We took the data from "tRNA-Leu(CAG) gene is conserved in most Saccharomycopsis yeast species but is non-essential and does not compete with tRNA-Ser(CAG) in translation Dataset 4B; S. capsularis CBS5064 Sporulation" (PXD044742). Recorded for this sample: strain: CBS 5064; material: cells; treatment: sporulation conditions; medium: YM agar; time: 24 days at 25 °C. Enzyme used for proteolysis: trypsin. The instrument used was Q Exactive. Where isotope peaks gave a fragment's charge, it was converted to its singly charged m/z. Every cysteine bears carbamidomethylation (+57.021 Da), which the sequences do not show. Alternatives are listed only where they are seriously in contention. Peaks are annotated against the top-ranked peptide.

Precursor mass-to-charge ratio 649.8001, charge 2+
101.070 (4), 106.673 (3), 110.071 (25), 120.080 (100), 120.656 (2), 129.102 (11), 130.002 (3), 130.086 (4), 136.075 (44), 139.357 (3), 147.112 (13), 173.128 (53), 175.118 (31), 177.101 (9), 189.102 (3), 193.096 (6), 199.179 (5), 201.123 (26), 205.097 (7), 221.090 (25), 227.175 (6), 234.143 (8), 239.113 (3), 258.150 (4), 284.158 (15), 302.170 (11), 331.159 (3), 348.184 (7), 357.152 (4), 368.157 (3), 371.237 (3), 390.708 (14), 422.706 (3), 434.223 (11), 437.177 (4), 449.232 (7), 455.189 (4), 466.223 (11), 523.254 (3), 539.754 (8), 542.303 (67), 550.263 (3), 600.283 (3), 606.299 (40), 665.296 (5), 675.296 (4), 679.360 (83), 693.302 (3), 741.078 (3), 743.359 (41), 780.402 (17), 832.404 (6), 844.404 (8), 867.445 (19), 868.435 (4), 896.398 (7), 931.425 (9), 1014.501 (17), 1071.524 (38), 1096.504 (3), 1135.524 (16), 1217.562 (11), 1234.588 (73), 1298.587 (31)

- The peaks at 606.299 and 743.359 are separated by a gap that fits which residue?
  For a gap of 137.060, the match is histidine (H), with residue mass 137.059.

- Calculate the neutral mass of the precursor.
  That works out to 1297.586 Da: (m/z − 1.00728) × 2.

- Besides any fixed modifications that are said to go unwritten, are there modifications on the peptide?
  Yes. The peptide carries the following: oxidation on M10.

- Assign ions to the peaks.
  175.118,y1
606.299,y5
743.359,y6
844.404,y7
422.706,y7++
931.425,y8
466.223,y8++
539.754,y9++
1135.524,y10
221.090,b2
368.157,b3
455.189,b4
693.302,b6
371.237,y3-CH4SO
542.303,y5-CH4SO
679.360,y6-CH4SO
780.402,y7-CH4SO
390.708,y7-CH4SO++
434.223,y8-CH4SO++
1014.501,y9-CH4SO
1071.524,y10-CH4SO
437.177,b4-H2O
193.096,a2
665.296,a6
1298.587,p
110.071,immonium H
120.080,immonium F
136.075,immonium Y

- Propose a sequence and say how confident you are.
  {"YGFSTHGNLM[Oxidation]R": 0.99}

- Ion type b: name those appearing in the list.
  b2, b3, b4 and b6.

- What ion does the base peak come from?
  m/z 120.080 is identified as immonium F, representing the immonium ion of phenylalanine.